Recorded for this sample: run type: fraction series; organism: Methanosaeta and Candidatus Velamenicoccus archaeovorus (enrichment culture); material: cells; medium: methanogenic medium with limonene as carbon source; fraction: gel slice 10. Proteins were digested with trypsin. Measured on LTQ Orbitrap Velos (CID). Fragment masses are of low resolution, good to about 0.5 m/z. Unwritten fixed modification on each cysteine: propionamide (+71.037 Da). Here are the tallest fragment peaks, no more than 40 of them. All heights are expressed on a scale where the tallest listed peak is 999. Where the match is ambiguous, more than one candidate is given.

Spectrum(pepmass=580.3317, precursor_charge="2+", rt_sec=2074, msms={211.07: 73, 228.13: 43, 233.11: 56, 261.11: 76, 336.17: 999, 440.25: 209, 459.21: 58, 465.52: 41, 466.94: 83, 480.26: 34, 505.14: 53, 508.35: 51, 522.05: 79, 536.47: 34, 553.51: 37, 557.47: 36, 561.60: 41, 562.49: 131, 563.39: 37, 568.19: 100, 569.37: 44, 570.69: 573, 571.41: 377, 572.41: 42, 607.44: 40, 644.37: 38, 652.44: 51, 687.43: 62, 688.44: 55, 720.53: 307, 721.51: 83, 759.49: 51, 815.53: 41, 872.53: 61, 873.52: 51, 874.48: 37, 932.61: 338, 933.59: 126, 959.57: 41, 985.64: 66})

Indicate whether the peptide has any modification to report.
No, nothing to report.

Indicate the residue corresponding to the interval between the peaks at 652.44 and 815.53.
They sit 163.09 apart, and that matches tyrosine (Y) (residue mass 163.06).

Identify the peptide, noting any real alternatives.
ARPDLVYGLR
Confidence in the match: 99%

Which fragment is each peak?
228.13,b2
440.25,b4
466.94,y8^2
508.35,y4
553.51,b5
571.41,p-18^2
607.44,y5
652.44,b6
720.53,y6
721.51,y6 iso1
815.53,b7
872.53,b8
932.61,y8
933.59,y8 iso1
985.64,b9

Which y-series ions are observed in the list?
y4, y5, y6 and y8.